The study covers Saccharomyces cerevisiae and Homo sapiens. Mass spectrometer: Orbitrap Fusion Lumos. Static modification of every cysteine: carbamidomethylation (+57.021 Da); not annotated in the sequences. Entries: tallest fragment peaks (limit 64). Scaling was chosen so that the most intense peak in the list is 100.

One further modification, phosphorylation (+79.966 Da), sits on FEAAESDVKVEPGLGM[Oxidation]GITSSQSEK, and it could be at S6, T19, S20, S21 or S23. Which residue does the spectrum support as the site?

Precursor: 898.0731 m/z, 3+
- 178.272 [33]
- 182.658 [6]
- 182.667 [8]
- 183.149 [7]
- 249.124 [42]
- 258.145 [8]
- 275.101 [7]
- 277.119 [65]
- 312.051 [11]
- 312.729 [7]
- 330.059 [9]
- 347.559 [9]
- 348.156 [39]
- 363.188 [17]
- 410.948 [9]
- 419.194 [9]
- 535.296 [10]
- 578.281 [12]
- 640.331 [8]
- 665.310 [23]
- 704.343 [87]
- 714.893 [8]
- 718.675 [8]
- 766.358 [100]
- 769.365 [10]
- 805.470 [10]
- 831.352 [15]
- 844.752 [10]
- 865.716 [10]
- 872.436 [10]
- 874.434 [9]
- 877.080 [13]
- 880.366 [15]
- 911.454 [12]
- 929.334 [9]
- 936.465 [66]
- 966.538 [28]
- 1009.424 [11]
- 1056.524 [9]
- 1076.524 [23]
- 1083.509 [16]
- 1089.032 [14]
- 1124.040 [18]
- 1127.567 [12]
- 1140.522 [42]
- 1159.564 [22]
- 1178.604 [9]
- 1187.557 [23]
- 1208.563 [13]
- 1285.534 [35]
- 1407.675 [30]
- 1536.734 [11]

The modification lies on S6, hence FEAAES[Phospho]DVKVEPGLGM[Oxidation]GITSSQSEK. For y14^2 at 704.343, y7 at 766.358 and y9 at 936.465, S6 gives a match and placement on T19 gives none. The evidence from y14^2 at 704.343, y7 at 766.358 and y9 at 936.465 fits S6 and not S20. Ion(s) y14^2 at 704.343, y7 at 766.358 and y9 at 936.465: match for S6, no match for S21.

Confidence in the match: 0.99
Peak labels: 766.36 y7, 704.34 y14^2, 936.47 y9, 277.12 b2, 1140.52 y11, 249.12 a2, 348.16 b3, 1285.53 b11, 1407.68 y14, 1076.52 y11-CH4SO, 665.31 y6, 1187.56 b11-H3PO4, 1159.56 y23-H3PO4^2, 1124.04 y22-H3PO4^2, 363.19 y3, 1083.51 y10, 831.35 b8-H3PO4, 1208.56 y23^2, 578.28 y5, 1536.73 y15, 929.33 b8, 419.19 b4, 258.15 y2-H2O